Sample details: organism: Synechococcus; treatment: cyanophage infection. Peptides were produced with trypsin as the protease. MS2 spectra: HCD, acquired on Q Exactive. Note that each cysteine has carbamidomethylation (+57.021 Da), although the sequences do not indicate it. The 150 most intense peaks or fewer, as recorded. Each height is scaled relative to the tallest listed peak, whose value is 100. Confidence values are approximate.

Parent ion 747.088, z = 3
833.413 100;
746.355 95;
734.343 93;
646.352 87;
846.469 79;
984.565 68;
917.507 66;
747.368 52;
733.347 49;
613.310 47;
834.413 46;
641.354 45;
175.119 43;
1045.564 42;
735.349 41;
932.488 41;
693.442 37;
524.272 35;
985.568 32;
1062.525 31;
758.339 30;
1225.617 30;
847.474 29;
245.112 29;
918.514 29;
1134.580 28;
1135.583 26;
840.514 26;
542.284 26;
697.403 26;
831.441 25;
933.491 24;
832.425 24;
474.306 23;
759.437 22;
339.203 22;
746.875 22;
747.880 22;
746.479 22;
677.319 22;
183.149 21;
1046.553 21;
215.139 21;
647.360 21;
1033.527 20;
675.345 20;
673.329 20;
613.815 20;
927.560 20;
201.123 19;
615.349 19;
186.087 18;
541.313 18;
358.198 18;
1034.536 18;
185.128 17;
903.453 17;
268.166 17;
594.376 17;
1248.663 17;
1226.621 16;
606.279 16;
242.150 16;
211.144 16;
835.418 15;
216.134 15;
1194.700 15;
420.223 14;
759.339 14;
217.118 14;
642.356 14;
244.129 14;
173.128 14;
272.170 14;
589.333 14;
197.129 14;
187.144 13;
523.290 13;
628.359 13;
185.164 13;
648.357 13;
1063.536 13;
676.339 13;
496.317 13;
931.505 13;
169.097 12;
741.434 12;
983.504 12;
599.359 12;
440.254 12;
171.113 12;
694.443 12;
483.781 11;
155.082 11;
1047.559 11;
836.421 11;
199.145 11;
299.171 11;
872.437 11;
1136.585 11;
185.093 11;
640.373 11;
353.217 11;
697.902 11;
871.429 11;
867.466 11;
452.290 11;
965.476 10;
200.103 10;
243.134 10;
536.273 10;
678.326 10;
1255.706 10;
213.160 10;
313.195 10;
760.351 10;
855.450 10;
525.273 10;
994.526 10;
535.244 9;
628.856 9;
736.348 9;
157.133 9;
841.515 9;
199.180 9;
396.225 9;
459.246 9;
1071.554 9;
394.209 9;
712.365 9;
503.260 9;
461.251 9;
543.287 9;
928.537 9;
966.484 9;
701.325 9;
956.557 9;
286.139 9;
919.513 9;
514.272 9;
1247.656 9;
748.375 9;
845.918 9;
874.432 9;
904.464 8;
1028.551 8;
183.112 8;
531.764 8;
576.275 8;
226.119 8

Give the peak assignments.
| m/z | ion |
|---|---|
| 175.119 | y1+ +R |
| 474.306 | y4+ +SLV |
| 589.333 | y5+ +D |
| 646.352 | y6+ +G |
| 759.437 | y7+ +L |
| 846.469 | y8+ +S |
| 917.507 | y9+ +A |
| 1045.564 | y10+ +Q |
| 523.290 | y10++ |
| 1255.706 | y12+ +PL |
| 628.359 | y12++ |
| 313.195 | b3+ +GVR |
| 594.376 | b6+ +PAL |
| 693.442 | b7+ +V |
| 840.514 | b8+ +F |
| 984.565 | b10+ +SG |
| 541.313 | b11++ +P |
| 1194.700 | b12+ +L |
| 697.403 | b14++ +QA |
| 741.434 | y7-H2O+ |
| 1028.551 | y10-NH3+ |
| 483.781 | b10-H2O++ |
| 268.166 | int GPL |
| 286.139 | int LGD |
| 339.203 | int PLQ |
| 396.225 | int GPLQ |
| 615.349 | int PALVFS |
| 628.856 | y12++ M+1 |
| 647.360 | y6+ M+1 |
| 694.443 | b7+ M+1 |
| 697.902 | b14++ M+1 |
| 841.515 | b8+ M+1 |
| 847.474 | y8+ M+1 |
| 918.514 | y9+ M+1 |
| 919.513 | y9+ M+2 |
| 985.568 | b10+ M+1 |

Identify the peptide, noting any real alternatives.
GVRPALVFSGPLQASLGDSLVR (high)

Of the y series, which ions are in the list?
y1, y4, y5, y6, y7, y8, y9, y10 and y12.

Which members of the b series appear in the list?
b3, b6, b7, b8, b10, b11, b12 and b14.

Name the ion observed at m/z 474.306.
m/z 474.306 is assigned as y4+, that is, the last 4 residues (SLVR), charge 1+.

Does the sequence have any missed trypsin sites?
None.